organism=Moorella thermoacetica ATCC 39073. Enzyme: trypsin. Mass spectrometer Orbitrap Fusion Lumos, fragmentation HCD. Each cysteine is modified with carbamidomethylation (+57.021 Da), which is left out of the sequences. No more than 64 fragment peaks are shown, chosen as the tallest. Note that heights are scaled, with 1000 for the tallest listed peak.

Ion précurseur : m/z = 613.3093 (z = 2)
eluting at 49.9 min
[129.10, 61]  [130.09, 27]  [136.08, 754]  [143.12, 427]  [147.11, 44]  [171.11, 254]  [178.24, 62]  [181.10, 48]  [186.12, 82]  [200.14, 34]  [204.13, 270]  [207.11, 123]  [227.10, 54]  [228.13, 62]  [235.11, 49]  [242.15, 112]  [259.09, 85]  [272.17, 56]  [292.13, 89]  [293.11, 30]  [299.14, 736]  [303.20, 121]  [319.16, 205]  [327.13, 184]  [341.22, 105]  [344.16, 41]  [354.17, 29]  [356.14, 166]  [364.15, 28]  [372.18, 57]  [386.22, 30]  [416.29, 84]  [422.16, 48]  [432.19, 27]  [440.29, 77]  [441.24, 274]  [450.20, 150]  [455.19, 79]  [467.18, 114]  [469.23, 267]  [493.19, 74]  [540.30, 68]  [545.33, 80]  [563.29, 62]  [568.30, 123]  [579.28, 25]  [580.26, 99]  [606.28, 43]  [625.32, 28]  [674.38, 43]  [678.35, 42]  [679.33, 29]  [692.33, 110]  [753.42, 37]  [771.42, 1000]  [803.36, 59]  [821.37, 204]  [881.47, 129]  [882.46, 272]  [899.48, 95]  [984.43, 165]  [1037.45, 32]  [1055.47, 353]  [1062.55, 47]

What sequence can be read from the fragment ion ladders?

The precursor ion (m/z 613.3093, charge 2+) has a neutral mass of 1224.604 Da.

y series | from C-terminus | start H2O + H+ (19.018):
y1 147.11: +128.09 = K
y2 204.13: +57.02 = G
y3 303.20: +99.07 = V
y4 416.29: +113.09 = L/I
y5 545.33: +129.04 = E
y7 771.42: +226.09 = maybe E + P; order not shown
y8 899.48: +128.06 = Q
y9 1062.55: +163.07 = Y
From the end of the y ladder to the whole peptide (MH+): 163.06 = Y

b ions, from the N-terminus, starting at a proton (1.007):
b2 327.13: +326.12 = perhaps Y + Y
b3 455.19: +128.06 = Q

From these steps alone: YYQ[226.09 Da]ELVGK. L is written for L/I.

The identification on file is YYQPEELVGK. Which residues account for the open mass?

Gap 226.09 -> PE (226.095)
Total: 1224.603 Da calculated, 1224.604 Da from the precursor.

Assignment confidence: confident, 99%
Assigned peaks: 129.10 (y1-H2O); 130.09 (y1-NH3); 136.08 (immonium Y); 147.11 (y1); 186.12 (y2-H2O); 204.13 (y2); 227.10 (int PE); 259.09 (int EE); 292.13 (int YQ); 299.14 (a2); 303.20 (y3); 327.13 (b2); 354.17 (int EEL-H2O); 356.14 (int PEE); 372.18 (int EEL); 386.22 (y7^2+); 416.29 (y4); 441.24 (y8-H2O^2+); 455.19 (b3); 469.23 (int PEEL); 545.33 (y5); 568.30 (int PEELV); 625.32 (int PEELVG); 753.42 (y7-H2O); 771.42 (y7); 881.47 (y8-H2O); 882.46 (y8-NH3); 899.48 (y8); 1062.55 (y9)